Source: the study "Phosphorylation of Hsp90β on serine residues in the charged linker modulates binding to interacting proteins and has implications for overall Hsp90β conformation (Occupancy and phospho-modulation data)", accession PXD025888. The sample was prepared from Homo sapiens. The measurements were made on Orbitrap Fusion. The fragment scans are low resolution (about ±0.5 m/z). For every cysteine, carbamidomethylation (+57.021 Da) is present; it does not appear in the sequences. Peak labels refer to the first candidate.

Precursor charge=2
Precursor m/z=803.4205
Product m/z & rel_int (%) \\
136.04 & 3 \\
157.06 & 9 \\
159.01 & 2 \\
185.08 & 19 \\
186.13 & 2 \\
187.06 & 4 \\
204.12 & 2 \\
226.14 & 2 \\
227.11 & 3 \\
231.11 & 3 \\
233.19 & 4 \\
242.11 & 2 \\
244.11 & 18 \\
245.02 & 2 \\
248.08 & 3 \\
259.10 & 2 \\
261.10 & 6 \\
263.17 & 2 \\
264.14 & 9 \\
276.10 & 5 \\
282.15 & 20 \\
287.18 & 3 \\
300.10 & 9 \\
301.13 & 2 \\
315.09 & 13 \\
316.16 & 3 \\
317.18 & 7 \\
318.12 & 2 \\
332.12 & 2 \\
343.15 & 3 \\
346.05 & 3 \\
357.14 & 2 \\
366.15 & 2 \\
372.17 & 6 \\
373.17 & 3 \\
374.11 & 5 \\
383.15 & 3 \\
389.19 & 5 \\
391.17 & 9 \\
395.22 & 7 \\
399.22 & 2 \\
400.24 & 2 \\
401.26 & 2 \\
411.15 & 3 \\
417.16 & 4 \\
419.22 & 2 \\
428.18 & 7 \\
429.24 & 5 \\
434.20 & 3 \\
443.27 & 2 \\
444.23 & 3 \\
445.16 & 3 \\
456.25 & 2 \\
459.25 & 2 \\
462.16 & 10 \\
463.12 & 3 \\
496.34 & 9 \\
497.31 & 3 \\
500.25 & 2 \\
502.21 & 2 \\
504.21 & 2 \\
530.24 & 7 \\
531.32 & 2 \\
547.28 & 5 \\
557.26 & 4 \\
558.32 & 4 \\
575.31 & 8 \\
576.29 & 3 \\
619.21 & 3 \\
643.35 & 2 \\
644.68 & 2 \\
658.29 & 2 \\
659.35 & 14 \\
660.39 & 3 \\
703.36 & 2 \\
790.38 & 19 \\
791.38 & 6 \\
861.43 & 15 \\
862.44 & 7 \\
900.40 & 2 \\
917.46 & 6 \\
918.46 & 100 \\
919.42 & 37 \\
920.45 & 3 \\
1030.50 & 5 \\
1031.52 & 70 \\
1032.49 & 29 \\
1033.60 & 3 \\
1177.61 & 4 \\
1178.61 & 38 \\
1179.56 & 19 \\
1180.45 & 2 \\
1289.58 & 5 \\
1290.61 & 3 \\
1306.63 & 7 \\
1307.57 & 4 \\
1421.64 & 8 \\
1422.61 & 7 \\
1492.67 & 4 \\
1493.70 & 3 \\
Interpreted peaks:
136.04	imm. Y
157.06	a_2
185.08	y_1 or b_2
264.14	y_2-H2O
282.15	y_2 or b_3-H2O
300.10	b_3
395.22	y_3
411.15	b_4-NH3
428.18	b_4
496.34	y_4
497.31	y_4 iso1
547.28	a_5
557.26	b_5-H2O
575.31	b_5
576.29	b_5 iso1
659.35	y_5
790.38	y_6
791.38	y_6 iso1
861.43	y_7
862.44	y_7 iso1
900.40	y_8-H2O
918.46	y_8
919.42	y_8 iso1
1031.52	y_9
1032.49	y_9 iso1
1178.61	y_10
1179.56	y_10 iso1
1289.58	y_11-NH3
1290.61	y_11-NH3 iso1
1421.64	y_12 or b_13
1492.67	y_13
1493.70	y_13 iso1
Sequence: IADQFLGAMYTLPR[+10.0083] - high, 99%
PTMs: a heavy SILAC label on R14
Precursor error: +0.3 ppm
Source protein: Lysine-specific histone demethylase 1A (KDM1A, O60341)
Protein positions: 825-838
Neutral mass: 1604.826 Da
Residues the ladder does not order: A2-D3, L12-R14